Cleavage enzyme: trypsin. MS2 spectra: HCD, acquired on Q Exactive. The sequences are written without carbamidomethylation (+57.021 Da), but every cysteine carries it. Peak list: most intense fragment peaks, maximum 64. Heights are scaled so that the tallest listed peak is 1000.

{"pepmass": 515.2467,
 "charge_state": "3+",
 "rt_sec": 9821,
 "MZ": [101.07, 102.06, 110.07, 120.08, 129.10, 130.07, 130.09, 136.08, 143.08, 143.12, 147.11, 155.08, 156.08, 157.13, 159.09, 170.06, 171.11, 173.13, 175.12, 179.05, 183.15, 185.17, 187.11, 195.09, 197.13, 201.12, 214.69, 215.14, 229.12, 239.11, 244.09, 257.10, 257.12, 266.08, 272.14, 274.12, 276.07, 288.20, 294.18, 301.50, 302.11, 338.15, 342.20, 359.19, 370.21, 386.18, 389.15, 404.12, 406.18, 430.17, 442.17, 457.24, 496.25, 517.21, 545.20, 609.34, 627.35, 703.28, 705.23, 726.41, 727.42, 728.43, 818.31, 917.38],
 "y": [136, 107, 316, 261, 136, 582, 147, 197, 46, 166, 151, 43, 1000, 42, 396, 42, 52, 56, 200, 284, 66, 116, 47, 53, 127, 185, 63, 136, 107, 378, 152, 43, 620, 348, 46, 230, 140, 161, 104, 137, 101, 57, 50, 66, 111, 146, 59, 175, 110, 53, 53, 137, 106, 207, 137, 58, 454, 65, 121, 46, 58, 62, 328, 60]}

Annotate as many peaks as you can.
ion	m/z
y1	156.08
y2	257.12
y3	370.21
y4	457.24
y6	627.35
y7	726.41
b2	274.12
b3	389.15
b4	517.21
b5	703.28
b6	818.31
b7	917.38
y2-H2O	239.11
y5-H2O	496.25
y6-H2O	609.34
LG-CO internal	143.12
LG internal	171.11
SL-CO internal	173.13
LT-H2O internal	197.13
SL internal	201.12
LT internal	215.14
DQ internal	244.09
CD internal	276.07
WD internal	302.11
GSLT internal	359.19
CDQ internal	404.12
DQW internal	430.17
DQWD internal	545.20
Q immonium	101.07
H immonium	110.07
W immonium	159.09

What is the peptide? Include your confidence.
* ICDQWDVLGSLTH [high, 99%]

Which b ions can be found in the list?
b2, b3, b4, b5, b6 and b7.

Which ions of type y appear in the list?
y1, y2, y3, y4, y6 and y7.

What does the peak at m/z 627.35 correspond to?
What appears at m/z 627.35 is y6, namely the last 6 residues (LGSLTH), charge 1+.

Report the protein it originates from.
Alpha-actinin-4 (ACTN4, Q90734, Gallus gallus), residues 491 to 503.